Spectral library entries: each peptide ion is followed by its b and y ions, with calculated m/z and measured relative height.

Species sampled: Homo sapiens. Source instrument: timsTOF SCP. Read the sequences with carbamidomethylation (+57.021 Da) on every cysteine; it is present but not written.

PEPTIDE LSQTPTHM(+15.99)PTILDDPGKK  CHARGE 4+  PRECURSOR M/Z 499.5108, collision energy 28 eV
mz=429.282 int=1.00 <y4>
mz=783.403 int=0.90 <y14(2+)>
mz=544.309 int=0.70 <y5>
mz=772.420 int=0.67 <y7>
mz=684.353 int=0.61 <y12(2+)>
mz=986.552 int=0.55 <y9>
mz=659.336 int=0.53 <y6>
mz=1083.604 int=0.43 <y10>
mz=885.504 int=0.39 <y8>
mz=386.714 int=0.18 <y7(2+)>
mz=1110.525 int=0.17 <b10>

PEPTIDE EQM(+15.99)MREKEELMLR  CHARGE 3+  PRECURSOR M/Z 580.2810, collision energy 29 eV
mz=532.328 int=1.00 <y4>
mz=667.850 int=0.81 <y10(2+)>
mz=419.243 int=0.79 <y3>
mz=602.329 int=0.74 <y9(2+)>
mz=918.508 int=0.74 <y7>
mz=661.370 int=0.50 <y5>
mz=741.367 int=0.50 <y11(2+)>
mz=821.328 int=0.44 <b6>
mz=790.413 int=0.43 <y6>

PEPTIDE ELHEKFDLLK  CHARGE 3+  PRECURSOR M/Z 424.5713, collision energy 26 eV
mz=515.290 int=1.00 <y8(2+)>
mz=563.301 int=0.45 <b9(2+)>
mz=446.761 int=0.37 <y7(2+)>
mz=571.832 int=0.34 <y9(2+)>
mz=373.281 int=0.32 <y3>
mz=1012.510 int=0.32 <b8>
mz=260.197 int=0.30 <y2>
mz=382.239 int=0.24 <y6(2+)>
mz=635.376 int=0.20 <y5>
mz=899.426 int=0.20 <b7>
mz=488.308 int=0.19 <y4>
mz=892.514 int=0.18 <y7>
mz=784.399 int=0.17 <b6>
mz=509.235 int=0.16 <b4>
mz=380.193 int=0.15 <b3>
mz=763.471 int=0.06 <y6>

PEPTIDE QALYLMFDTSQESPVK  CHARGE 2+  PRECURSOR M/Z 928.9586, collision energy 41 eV
mz=476.250 int=1.00 <b4>
mz=774.399 int=0.72 <y7>
mz=589.334 int=0.67 <b5>
mz=430.266 int=0.59 <y4>
mz=313.187 int=0.58 <b3>
mz=990.474 int=0.58 <y9>
mz=1268.583 int=0.55 <y11>
mz=875.447 int=0.53 <y8>
mz=720.375 int=0.50 <b6>
mz=559.309 int=0.49 <y5>
mz=982.470 int=0.48 <b8>
mz=687.367 int=0.36 <y6>
mz=1137.542 int=0.21 <y10>
mz=1657.814 int=0.13 <y14>
mz=343.234 int=0.12 <y3>
mz=867.443 int=0.06 <b7>

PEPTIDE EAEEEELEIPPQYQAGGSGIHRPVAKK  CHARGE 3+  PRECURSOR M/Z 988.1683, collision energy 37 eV
mz=1123.624 int=1.00 <y21(2+)>
mz=588.215 int=0.85 <b5>
mz=503.319 int=0.84 <y9(2+)>
mz=717.257 int=0.84 <b6>
mz=1067.082 int=0.78 <y20(2+)>
mz=897.492 int=0.61 <y17(2+)>
mz=946.018 int=0.59 <y18(2+)>
mz=959.384 int=0.34 <b8>
mz=1072.468 int=0.09 <b9>

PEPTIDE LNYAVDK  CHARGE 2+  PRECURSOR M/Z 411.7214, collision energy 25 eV
mz=361.208 int=1.00 <y3>
mz=595.309 int=0.78 <y5>
mz=709.352 int=0.78 <y6>
mz=262.140 int=0.62 <y2>
mz=228.134 int=0.54 <b2>
mz=391.198 int=0.36 <b3>
mz=462.235 int=0.25 <b4>
mz=432.245 int=0.22 <y4>

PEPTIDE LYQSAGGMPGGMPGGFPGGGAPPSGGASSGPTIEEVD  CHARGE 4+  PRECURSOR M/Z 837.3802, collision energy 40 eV
mz=563.282 int=1.00 <b5>
mz=604.282 int=0.84 <y5>
mz=802.383 int=0.81 <y7>
mz=808.366 int=0.73 <b8>
mz=491.198 int=0.70 <y4>
mz=962.440 int=0.61 <b10>
mz=1218.548 int=0.59 <y13>
mz=233.113 int=0.56 <y2>
mz=677.325 int=0.54 <b7>
mz=905.419 int=0.45 <b9>
mz=405.213 int=0.39 <b3>
mz=1402.633 int=0.39 <y15>
mz=1150.502 int=0.39 <b12>
mz=859.404 int=0.32 <y8>
mz=1019.461 int=0.19 <b11>

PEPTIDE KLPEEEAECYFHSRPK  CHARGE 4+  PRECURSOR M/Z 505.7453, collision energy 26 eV
mz=647.803 int=1.00 <y10(2+)>
mz=547.764 int=0.56 <y8(2+)>
mz=712.325 int=0.55 <y11(2+)>
mz=841.367 int=0.51 <y13(2+)>
mz=463.727 int=0.50 <b8(2+)>
mz=612.285 int=0.48 <y9(2+)>
mz=934.489 int=0.45 <y7>
mz=400.267 int=0.43 <y3>
mz=624.358 int=0.38 <y5>
mz=468.282 int=0.30 <b4>
mz=487.299 int=0.30 <y4>
mz=726.367 int=0.30 <b6>
mz=597.324 int=0.20 <b5>
mz=771.426 int=0.05 <y6>

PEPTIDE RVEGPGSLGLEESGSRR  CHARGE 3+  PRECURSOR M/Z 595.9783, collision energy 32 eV
mz=596.315 int=1.00 <b6>
mz=346.178 int=0.16 <y6(2+)>
mz=281.656 int=0.11 <y5(2+)>
mz=385.219 int=0.10 <b3>
mz=815.413 int=0.09 <y16(2+)>
mz=238.140 int=0.09 <y4(2+)>
mz=483.772 int=0.08 <b10(2+)>
mz=410.699 int=0.08 <y7(2+)>
mz=331.220 int=0.07 <y2>
mz=765.879 int=0.07 <y15(2+)>
mz=806.408 int=0.07 <b16(2+)>
mz=683.347 int=0.07 <b7>
mz=495.752 int=0.06 <y9(2+)>
mz=467.241 int=0.06 <y8(2+)>
mz=990.496 int=0.05 <y9>
mz=853.453 int=0.05 <b9>
mz=562.306 int=0.05 <y5>
mz=933.475 int=0.05 <y8>
mz=966.537 int=0.05 <b10>
mz=691.348 int=0.04 <y6>
mz=1095.579 int=0.04 <b11>
mz=656.331 int=0.04 <b13(2+)>
mz=820.391 int=0.04 <y7>
mz=442.241 int=0.04 <b4>
mz=475.274 int=0.03 <y4>
mz=796.431 int=0.02 <b8>
mz=427.230 int=0.01 <b9(2+)>
mz=684.841 int=0.01 <b14(2+)>

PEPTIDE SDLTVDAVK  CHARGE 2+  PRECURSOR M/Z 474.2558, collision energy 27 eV
mz=531.314 int=1.00 <y5>
mz=632.361 int=0.69 <y6>
mz=860.472 int=0.50 <y8>
mz=317.218 int=0.48 <y3>
mz=745.445 int=0.44 <y7>
mz=432.245 int=0.33 <y4>
mz=801.399 int=0.24 <b8>
mz=316.150 int=0.23 <b3>